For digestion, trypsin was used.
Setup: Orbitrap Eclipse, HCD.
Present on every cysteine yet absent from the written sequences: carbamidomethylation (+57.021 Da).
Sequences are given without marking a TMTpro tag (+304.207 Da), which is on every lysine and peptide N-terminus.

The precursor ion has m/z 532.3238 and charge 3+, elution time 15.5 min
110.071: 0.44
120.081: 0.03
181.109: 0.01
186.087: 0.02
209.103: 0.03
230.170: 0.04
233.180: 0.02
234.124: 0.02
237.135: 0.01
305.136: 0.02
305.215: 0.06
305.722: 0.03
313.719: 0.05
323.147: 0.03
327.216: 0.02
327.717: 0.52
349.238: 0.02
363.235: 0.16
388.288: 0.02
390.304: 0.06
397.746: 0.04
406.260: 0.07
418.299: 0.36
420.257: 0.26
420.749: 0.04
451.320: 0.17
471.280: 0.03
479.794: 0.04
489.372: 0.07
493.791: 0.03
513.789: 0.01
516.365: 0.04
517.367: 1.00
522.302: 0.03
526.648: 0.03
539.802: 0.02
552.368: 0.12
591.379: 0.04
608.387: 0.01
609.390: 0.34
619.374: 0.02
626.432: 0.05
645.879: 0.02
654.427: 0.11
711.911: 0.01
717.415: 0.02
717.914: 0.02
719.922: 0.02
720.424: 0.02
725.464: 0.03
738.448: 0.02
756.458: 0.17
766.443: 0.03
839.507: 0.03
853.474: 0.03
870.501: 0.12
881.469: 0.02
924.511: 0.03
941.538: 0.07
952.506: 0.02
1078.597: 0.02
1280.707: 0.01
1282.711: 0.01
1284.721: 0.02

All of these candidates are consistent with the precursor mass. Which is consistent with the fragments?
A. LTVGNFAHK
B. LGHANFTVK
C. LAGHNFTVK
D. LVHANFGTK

Answer: D
b and y ions matched to peaks: 2 for A, 2 for B, 2 for C and 18 for D.

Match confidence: 99%
Peak labels: 110.071 immonium H; 120.081 immonium F; 181.109 int. HA-CO; 186.087 int. AN; 209.103 int. HA; 237.135 int. VH; 305.215 whole tag; 323.147 int. HAN; 327.717 b3++; 363.235 b4++; 390.304 a1; 418.299 b1; 420.257 b5++; 451.320 y1; 489.372 a2; 493.791 b6++; 513.789 b7-NH3++; 517.367 b2; 522.302 b7++; 526.648 p-NH3+++; 539.802 y7++; 552.368 y2; 591.379 y3-H2O; 609.390 y3; 626.432 a3; 654.427 b3; 725.464 b4; 738.448 y4-H2O; 756.458 y4; 839.507 b5; 853.474 y5-NH3; 870.501 y5; 924.511 y6-NH3; 941.538 y6; 1078.597 y7